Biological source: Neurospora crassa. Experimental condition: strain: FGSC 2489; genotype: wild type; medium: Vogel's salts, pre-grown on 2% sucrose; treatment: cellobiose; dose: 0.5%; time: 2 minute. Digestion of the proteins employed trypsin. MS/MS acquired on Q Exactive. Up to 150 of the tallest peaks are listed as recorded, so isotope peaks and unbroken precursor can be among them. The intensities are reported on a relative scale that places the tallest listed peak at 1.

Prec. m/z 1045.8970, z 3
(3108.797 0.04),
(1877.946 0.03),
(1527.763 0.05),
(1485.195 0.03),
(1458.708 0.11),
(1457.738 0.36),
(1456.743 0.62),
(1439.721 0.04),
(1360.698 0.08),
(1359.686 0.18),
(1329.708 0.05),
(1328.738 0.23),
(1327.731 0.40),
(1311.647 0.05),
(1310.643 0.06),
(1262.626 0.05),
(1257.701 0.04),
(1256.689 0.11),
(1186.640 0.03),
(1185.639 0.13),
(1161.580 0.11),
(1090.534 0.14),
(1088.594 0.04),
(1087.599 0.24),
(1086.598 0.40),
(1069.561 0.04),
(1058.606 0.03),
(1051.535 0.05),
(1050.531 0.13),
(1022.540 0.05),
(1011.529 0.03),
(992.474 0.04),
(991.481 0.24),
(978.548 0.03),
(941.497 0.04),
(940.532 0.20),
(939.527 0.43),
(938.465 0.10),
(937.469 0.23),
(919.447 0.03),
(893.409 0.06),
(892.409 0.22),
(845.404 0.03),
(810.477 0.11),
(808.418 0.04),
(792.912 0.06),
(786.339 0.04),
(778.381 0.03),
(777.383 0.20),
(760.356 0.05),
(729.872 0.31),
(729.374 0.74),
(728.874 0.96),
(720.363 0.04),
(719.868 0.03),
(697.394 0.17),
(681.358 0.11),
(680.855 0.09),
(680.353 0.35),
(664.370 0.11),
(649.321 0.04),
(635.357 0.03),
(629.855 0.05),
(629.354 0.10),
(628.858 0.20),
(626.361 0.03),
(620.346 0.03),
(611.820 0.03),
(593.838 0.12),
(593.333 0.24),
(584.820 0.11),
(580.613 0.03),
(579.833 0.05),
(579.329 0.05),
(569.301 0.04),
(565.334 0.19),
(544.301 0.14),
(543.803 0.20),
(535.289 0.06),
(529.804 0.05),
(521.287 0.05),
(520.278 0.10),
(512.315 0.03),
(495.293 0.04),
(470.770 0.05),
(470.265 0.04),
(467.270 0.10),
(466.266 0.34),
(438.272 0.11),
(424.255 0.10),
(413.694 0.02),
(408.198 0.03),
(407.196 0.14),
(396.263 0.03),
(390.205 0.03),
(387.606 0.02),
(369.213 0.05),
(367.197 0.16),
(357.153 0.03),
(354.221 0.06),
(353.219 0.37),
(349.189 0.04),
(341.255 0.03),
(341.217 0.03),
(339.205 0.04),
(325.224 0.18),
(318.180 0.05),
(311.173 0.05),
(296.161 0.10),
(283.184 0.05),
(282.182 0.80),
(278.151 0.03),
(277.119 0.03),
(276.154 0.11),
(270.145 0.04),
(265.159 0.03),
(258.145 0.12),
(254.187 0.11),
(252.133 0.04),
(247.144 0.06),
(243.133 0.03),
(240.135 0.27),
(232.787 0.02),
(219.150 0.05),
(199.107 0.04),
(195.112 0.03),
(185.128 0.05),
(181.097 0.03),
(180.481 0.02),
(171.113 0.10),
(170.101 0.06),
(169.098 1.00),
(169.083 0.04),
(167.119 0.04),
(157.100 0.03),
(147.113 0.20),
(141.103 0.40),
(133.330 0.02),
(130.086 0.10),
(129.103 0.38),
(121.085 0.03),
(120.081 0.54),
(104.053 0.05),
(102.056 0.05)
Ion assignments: 147.11 -> y1 +K | 276.15 -> y2 +E | 407.20 -> y3 +M | 520.28 -> y4 +L | 649.32 -> y5 +E | 777.38 -> y6 +Q | 892.41 -> y7 +D | 991.48 -> y8 +V | 1090.53 -> y9 +V | 1161.58 -> y10 +A | 1262.63 -> y11 +T | 1359.69 -> y12 +P | 680.35 -> y12++ | 1456.74 -> y13 +P | 728.87 -> y13++ | 1527.76 -> y14 +A | 341.26 -> b3 +KLV | 512.32 -> b5 +GN | 626.36 -> b6 +N | 697.39 -> b7 +A | 810.48 -> b8 +L | 939.53 -> b9 +E | 470.27 -> b9++ | 1086.60 -> b10 +F | 543.80 -> b10++ | 1185.64 -> b11 +V | 593.33 -> b11++ | 1256.69 -> b12 +A | 628.86 -> b12++ | 1327.73 -> b13 +A | 664.37 -> b13++ | 129.10 -> y1-H2O | 130.09 -> y1-NH3 | 258.15 -> y2-H2O | 252.13 -> y4-NH3++ | 760.36 -> y6-NH3 | 1439.72 -> y13-NH3 | 719.87 -> y13-H2O++ | 720.36 -> y13-NH3++ | 495.29 -> b5-NH3 | 1069.56 -> b10-NH3 | 535.29 -> b10-NH3++ | 584.82 -> b11-NH3++ | 620.35 -> b12-NH3++ | 141.10 -> internal-AP-CO | 167.12 -> internal-PP-CO | 169.10 -> internal-AP | 171.11 -> internal-VA | 181.10 -> internal-PT-H2O | 185.13 -> internal-AL | 195.11 -> internal-PP | 199.11 -> internal-PT | 219.15 -> internal-FV-CO | 240.14 -> internal-AAP | 243.13 -> internal-LE | 247.14 -> internal-FV | 270.15 -> internal-PTA | 277.12 -> internal-EF | 278.15 -> internal-PPT-H2O | 282.18 -> internal-PAL | 296.16 -> internal-PPT | 311.17 -> internal-AAPA | 318.18 -> internal-FVA | 339.21 -> internal-VAAP | 353.22 -> internal-APAL | 357.15 -> internal-GNNA | 367.20 -> internal-APPT | 369.21 -> internal-PTAV | 390.21 -> internal-LEF | 466.27 -> internal-PPTAV | 565.33 -> internal-PPTAVV | 102.06 -> immonium E | 104.05 -> immonium M | 120.08 -> immonium F | 121.09 -> immonium F 13C | 170.10 -> internal-AP 13C | 283.18 -> internal-PAL 13C | 354.22 -> internal-APAL 13C | 408.20 -> y3 13C | 467.27 -> internal-PPTAV 13C | 544.30 -> b10++ 13C | 593.84 -> b11++ 13C | 629.35 -> b12++ 13C | 629.86 -> b12++ 13C2 | 680.86 -> y12++ 13C | 681.36 -> y12++ 13C2 | 729.37 -> y13++ 13C | 729.87 -> y13++ 13C2 | 778.38 -> y6 13C | 893.41 -> y7 13C | 940.53 -> b9 13C | 1087.60 -> b10 13C | 1088.59 -> b10 13C2 | 1186.64 -> b11 13C | 1257.70 -> b12 13C | 1328.74 -> b13 13C | 1360.70 -> y12 13C | 1457.74 -> y13 13C
Candidate peptides: {"KLVGNNALEFVAAPALAPPTAVVDQELMEK": "99%"}
Mods: none
Elemental formula: C141H231N35O43S
Error: +0.2 ppm
Matched intensity: 86%
Bonds covered: 24 of 29
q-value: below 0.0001
Source protein: GTP-binding nuclear protein GSP1/Ran (ran, Q7RVL0)
Organism: Neurospora crassa
Precursor neutral mass: 3134.669 Da
Order not fixed by the main ion series: K1-V3, G4-N5, P14-L16